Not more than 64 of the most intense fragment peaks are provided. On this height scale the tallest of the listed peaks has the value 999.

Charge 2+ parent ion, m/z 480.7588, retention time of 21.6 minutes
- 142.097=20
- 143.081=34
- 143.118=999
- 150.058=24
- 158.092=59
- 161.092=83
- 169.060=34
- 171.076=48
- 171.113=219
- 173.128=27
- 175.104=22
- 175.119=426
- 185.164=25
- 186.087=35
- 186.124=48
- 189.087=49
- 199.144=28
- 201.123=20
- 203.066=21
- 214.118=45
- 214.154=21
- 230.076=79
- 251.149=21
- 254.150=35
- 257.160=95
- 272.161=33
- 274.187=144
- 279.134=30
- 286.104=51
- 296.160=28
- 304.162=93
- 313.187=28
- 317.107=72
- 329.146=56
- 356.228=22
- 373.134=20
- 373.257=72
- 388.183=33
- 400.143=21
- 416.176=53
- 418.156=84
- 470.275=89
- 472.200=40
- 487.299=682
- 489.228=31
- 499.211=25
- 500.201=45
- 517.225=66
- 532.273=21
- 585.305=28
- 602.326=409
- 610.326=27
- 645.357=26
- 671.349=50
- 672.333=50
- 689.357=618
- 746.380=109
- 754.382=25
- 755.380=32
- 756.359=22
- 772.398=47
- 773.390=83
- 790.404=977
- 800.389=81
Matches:
1) GITSDNVVR, probability 0.99
Calculated monoisotopic mass: 959.5036 Da
Mass error: -0.6 ppm
Share of listed intensity explained: 83%
Cleavages seen: 7 of 8
Source protein: Aspartate aminotransferase (MMYC01_201510, A0A175WEB7)
Peptide ends: one end was not made by the enzyme
Ions assigned:
- 142.097=20 none
- 143.081=34 none
- 143.118=999 a(2)
- 150.058=24 none
- 158.092=59 y(1)-NH3
- 161.092=83 int(TS-CO)
- 169.060=34 none
- 171.076=48 int(TS-H2O)
- 171.113=219 b(2)
- 173.128=27 none
- 175.104=22 none
- 175.119=426 y(1)
- 185.164=25 none
- 186.087=35 none
- 186.124=48 int(NV-CO)
- 189.087=49 int(TS)
- 199.144=28 int(VV)
- 201.123=20 none
- 203.066=21 int(SD)
- 214.118=45 int(NV)
- 214.154=21 none
- 230.076=79 int(DN)
- 251.149=21 none
- 254.150=35 b(3)-H2O
- 257.160=95 y(2)-NH3
- 272.161=33 b(3)
- 274.187=144 y(2)
- 279.134=30 none
- 286.104=51 none
- 296.160=28 none
- 304.162=93 none
- 313.187=28 int(NVV)
- 317.107=72 int(SDN)
- 329.146=56 int(DNV)
- 356.228=22 y(3)-NH3
- 373.134=20 none
- 373.257=72 y(3)
- 388.183=33 none
- 400.143=21 none
- 416.176=53 int(SDNV)
- 418.156=84 int(TSDN)
- 470.275=89 y(4)-NH3
- 472.200=40 none
- 487.299=682 y(4)
- 489.228=31 none
- 499.211=25 none
- 500.201=45 none
- 517.225=66 none
- 532.273=21 none
- 585.305=28 y(5)-NH3
- 602.326=409 y(5)
- 610.326=27 none
- 645.357=26 none
- 671.349=50 y(6)-H2O
- 672.333=50 y(6)-NH3
- 689.357=618 y(6)
- 746.380=109 none
- 754.382=25 none
- 755.380=32 none
- 756.359=22 none
- 772.398=47 y(7)-H2O
- 773.390=83 none
- 790.404=977 y(7)
- 800.389=81 none

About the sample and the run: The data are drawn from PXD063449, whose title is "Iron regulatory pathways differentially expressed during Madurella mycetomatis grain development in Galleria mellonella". The sample was sourced from Madurella mycetomatis. The enzyme used for digestion was trypsin. MS instrument: Q Exactive | fragmentation: HCD.